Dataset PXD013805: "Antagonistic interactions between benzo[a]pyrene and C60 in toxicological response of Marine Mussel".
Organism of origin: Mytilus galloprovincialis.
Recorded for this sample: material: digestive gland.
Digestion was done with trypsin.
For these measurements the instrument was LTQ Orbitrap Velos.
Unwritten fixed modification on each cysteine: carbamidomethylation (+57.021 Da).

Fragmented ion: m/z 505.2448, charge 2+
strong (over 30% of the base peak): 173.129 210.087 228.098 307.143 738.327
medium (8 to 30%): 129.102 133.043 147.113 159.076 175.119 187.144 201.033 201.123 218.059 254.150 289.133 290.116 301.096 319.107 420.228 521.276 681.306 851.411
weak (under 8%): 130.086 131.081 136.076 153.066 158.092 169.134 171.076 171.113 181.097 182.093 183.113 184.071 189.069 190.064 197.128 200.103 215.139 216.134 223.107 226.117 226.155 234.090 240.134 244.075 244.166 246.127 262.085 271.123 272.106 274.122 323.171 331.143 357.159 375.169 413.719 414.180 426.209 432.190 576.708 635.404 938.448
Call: ASIGCTLCK - 0.99
Modifications: only the fixed ones
Molecular formula: C40H72N12O14S2
Theoretical neutral mass: 1008.4732 Da
Bonds covered: 8 of 8
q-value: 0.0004
Precursor neutral mass: 1008.475 Da
Stretches of unproven order: none
Labelled peaks:
y1-H2O 129.102
y1-NH3 130.086
a2 131.081
imm. C(cam) 133.043
y1 147.113
b2 159.076
internal-IG 171.113
internal-SI-CO 173.129
internal-SI-H2O 183.113
internal-TL-CO 187.144
internal-GC-CO 190.064
internal-TL-H2O 197.128
internal-SI 201.123
internal-TL 215.139
internal-GC 218.059
internal-CT-CO 234.090
internal-CT-H2O 244.075
a3 244.166
internal-LC-CO 246.127
b3-H2O 254.150
internal-CT 262.085
internal-LC 274.122
y2-H2O 289.133
y2-NH3 290.116
internal-GCT-H2O 301.096
y2 307.143
internal-GCT 319.107
internal-IGC 331.143
internal-CTL-H2O 357.159
internal-CTL 375.169
y3 420.228
y7++ 426.209
internal-IGCT 432.190
y4 521.276
y5 681.306
y6 738.327
y7 851.411
y8 938.448